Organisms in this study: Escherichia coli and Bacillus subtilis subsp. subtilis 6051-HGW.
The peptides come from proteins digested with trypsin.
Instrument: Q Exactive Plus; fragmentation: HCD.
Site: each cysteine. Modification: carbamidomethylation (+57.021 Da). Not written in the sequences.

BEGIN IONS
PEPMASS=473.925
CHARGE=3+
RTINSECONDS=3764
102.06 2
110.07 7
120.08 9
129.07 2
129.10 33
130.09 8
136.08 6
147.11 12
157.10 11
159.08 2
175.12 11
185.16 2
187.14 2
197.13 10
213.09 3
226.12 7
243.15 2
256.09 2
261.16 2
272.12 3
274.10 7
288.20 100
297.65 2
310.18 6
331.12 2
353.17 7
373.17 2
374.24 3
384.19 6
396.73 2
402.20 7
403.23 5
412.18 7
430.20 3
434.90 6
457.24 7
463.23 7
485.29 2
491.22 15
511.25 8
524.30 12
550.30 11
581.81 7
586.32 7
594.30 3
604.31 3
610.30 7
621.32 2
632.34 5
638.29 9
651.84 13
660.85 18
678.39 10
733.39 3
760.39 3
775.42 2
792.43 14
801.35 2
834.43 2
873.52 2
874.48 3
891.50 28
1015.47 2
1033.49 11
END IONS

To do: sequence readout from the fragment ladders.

Precursor m/z 473.925 at 3+ works out to 1418.753 Da neutral mass.

For the y series, read from the C-terminus and start from water plus a proton (19.018):
y1 175.12: +156.10 = R
y2 288.20: +113.08 = L/I
y3 403.23: +115.03 = D
y4 550.30: +147.07 = F
y5 678.39: +128.09 = K
y6 792.43: +114.04 = N
y7 891.50: +99.07 = V
What is left from the last y ion to MH+: 528.26 = a stretch that the mass alone does not identify

Reading from the N-terminal end, the b series starts at a proton (1.007):
b? 157.10: +156.09 = a gap consistent with R, or G + V
b? 373.17: +216.07 = a gap consistent with D + T, or E + S
b? 430.20: +57.03 = G

Between the cleavages of b 430.20 and y 891.50, by the precursor mass: 99.07 = V

Combined: [156.09][216.07]GVVNKFDLR. These steps give only the mass of each gap. Leu and Ile weigh the same, so both are written L.

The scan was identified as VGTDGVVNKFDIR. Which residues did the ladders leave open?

VG accounts for the 156.09 gap (calc. 156.090).
TD accounts for the 216.07 gap (calc. 216.075).
The whole peptide comes to 1418.752 Da, against 1418.753 measured.

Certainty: 99%
Peak identities:
120.08	immonium F
129.10	a(2)
157.10	b(2)
159.08	internal GT
175.12	y(1)
243.15	internal NK
256.09	internal GTD-H2O
272.12	internal DGV
274.10	internal GTD
288.20	y(2)
331.12	internal GTDG
373.17	b(4)
396.73	y(6)++
402.20	a(5)
403.23	y(3)
412.18	b(5)-H2O
430.20	b(5)
511.25	b(6)-H2O
524.30	y(9)++
550.30	y(4)
581.81	y(10)++
632.34	y(11)++
651.84	y(12)-H2O++
660.85	y(12)++
678.39	y(5)
775.42	y(6)-NH3
792.43	y(6)
874.48	y(7)-NH3
891.50	y(7)